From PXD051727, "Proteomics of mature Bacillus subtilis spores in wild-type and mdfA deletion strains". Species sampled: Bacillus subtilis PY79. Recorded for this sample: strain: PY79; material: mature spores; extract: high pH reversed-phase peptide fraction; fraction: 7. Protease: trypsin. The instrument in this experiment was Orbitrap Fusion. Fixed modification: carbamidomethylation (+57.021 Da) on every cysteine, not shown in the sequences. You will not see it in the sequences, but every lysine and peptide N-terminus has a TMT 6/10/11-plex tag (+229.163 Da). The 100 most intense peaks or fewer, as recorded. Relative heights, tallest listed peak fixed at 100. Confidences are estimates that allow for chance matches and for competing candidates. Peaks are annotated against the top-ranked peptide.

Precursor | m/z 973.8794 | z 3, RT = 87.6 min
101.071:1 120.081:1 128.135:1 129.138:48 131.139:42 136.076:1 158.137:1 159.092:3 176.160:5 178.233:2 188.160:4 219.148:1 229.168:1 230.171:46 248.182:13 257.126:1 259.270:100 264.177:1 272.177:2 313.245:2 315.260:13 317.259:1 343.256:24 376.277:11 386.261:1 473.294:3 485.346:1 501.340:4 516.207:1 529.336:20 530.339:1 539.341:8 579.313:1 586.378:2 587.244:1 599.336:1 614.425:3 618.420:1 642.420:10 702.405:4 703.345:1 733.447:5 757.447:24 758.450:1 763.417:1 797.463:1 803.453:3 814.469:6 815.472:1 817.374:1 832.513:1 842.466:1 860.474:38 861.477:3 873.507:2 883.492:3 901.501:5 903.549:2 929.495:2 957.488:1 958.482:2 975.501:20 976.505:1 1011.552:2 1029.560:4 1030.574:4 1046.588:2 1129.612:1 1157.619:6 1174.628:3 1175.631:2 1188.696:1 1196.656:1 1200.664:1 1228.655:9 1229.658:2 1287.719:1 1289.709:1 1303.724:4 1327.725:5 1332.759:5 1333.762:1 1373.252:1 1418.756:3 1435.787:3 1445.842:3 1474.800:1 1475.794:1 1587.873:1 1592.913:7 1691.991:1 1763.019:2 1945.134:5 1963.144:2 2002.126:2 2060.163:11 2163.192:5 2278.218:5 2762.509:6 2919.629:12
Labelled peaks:
reporter 129.138
whole tag 230.171
reporter 131.139
y5 860.474
b1 343.256
b4 757.447
b2 529.336
y6 975.501
a1 315.260
precursor 2919.629
b14 2060.163
y1 376.277
b3 642.420
b9 1228.655
y2 539.341
y9 1592.913
b5 814.469
b8 1157.619
y15 2163.192
b10 1327.725
b13 1945.134
y7 1332.759
int(FLKD) 733.447
b6 901.501
y16 2278.218
y3 702.405
a2 501.340
b7 1029.560
y8 1445.842
imm. W 159.092
b6-H2O 883.492
int(KD) 473.294
y4 803.453
y5 13C 861.477
a3 614.425
y11-NH3 2+ 873.507
y11 1763.019
y6-NH3 958.482
y13-NH3 2002.126
b7-H2O 1011.552
int(LKD) 586.378
b9 13C 1229.658
b4 13C 758.450
y10 1691.991
int(FLK) 618.420
y7 13C 1333.762
y5-H2O 842.466
b12 1587.873
b11 13C 1475.794
y6-H2O 957.488
a9 1200.664
imm. Q 101.071
b2 13C 530.339
imm. F 120.081
reporter 128.135
y6 13C 976.505
b11 1474.800
imm. Y 136.076
int(QQ) 257.126
b5 13C 815.472
Leading candidate: LWIDGSQQAVFLKDGTYYK 99%
PTMs: only the fixed ones
Chemical formula: C129[13C]12H214N27[15N]3O36
Calculated monoisotopic mass: 2918.6151 Da
Precursor mass error: +0.4 ppm
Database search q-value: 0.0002
Residues the ladder does not order: none